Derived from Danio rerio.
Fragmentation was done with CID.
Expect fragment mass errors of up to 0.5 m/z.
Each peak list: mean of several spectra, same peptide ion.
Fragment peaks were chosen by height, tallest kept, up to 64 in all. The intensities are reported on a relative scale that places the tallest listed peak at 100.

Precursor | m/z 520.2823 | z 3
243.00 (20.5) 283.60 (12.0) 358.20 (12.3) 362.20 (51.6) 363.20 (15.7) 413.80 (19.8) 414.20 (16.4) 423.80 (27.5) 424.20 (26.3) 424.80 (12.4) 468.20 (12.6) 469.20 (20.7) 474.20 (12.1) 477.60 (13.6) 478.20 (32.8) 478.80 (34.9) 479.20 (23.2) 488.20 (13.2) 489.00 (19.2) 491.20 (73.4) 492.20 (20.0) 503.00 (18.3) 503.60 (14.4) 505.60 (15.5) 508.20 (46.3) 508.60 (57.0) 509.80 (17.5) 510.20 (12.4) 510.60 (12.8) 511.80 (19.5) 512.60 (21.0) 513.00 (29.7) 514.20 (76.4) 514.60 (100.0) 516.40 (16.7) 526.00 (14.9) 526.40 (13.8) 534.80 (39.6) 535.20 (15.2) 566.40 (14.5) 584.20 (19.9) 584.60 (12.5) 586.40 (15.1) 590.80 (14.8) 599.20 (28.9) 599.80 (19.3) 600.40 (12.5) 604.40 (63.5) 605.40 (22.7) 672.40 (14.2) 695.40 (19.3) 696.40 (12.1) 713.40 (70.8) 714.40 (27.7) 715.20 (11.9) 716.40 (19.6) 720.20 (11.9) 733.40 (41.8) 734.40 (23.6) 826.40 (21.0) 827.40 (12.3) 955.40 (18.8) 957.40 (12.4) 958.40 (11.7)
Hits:
* QIQTLEIELESQK, probability 99%
Modifications: none
Molecular formula: C67H115N17O25
Calculated monoisotopic mass: 1557.8250 Da
Source protein: Keratin, type I cytoskeletal 18 (krt18, Q7ZTS4)
Protein positions: 306-318
Peak identities: y3 = 362.20 | y3 13C = 363.20 | b7++ = 413.80 | y7++ = 423.80 | y4-NH3 = 474.20 | b8++ = 478.20 | y8++ = 488.20 | y4 = 491.20 | y4 13C = 492.20 | precursor-H2O+++ = 514.60 | b9-H2O++ = 526.00 | b9++ = 534.80 | y5 = 604.40 | y5 13C = 605.40 | b6-H2O = 695.40 | b6 = 713.40 | b6 13C = 714.40 | y6 = 733.40 | y6 13C = 734.40 | b7 = 826.40 | b7 13C = 827.40